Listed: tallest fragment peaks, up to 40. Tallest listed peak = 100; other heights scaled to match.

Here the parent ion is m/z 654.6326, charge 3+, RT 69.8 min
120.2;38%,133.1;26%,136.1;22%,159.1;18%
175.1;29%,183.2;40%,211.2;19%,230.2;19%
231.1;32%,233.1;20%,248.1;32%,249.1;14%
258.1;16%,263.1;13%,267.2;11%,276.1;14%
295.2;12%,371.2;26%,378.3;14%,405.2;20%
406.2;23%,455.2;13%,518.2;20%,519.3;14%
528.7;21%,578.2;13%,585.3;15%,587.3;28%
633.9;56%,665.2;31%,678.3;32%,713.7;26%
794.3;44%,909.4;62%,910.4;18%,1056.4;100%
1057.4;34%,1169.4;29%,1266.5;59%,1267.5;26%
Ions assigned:
y1 +R: 175.1
y4 +C[Carbamidomethyl]KD: 578.2
y5 +S: 665.2
y6 +E: 794.3
y7 +D: 909.4
y7++: 455.2
y8 +F: 1056.4
y8++: 528.7
y9 +L: 1169.4
y10 +P: 1266.5
y10++: 633.9
y11++ +C[Carbamidomethyl]: 713.7
b2 +QF: 276.1
b2-H2O: 258.1
b3-H2O: 405.2
b3-NH3: 406.2
b5-H2O: 678.3
a2: 248.1
b8-H2O++ or b4-H2O: 518.2
y9++ or b9++: 585.3
imm. F: 120.2
y7 13C: 910.4
y8 13C: 1057.4
y10 13C: 1267.5
Candidate peptides:
1. QFFLC[Carbamidomethyl]PLFDESC[Carbamidomethyl]KDR	confident, 99%
Precursor error: -2.6 ppm; Bonds covered: 10 of 14; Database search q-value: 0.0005; Protein: Insulin-degrading enzyme (IDE, P14735); Organism: Homo sapiens; Stretches of unproven order: Q1-F2, F3-L4, C12-D14

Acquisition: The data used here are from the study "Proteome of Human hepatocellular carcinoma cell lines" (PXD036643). Species: Homo sapiens. Cells lysed in T-PER with sonication, FASP trypsin digestion, high-pH reversed-phase tip fractionation into six fractions; nanoLC C18 80-min gradient on Orbitrap Fusion Lumos, DDA with HCD and ion-trap MS2. Conditions of this sample: run type: fraction series; strain: HCCLM3; material: cultured cells; health: hepatocellular carcinoma; medium: DMEM with 10% fetal bovine serum; extract: whole-cell lysate tryptic peptides, high-pH reversed-phase fractionated; fraction: 6. Proteins were proteolysed with trypsin. Spectra were acquired by HCD fragmentation. Low-resolution MS/MS; allow 0.5 m/z on fragment masses.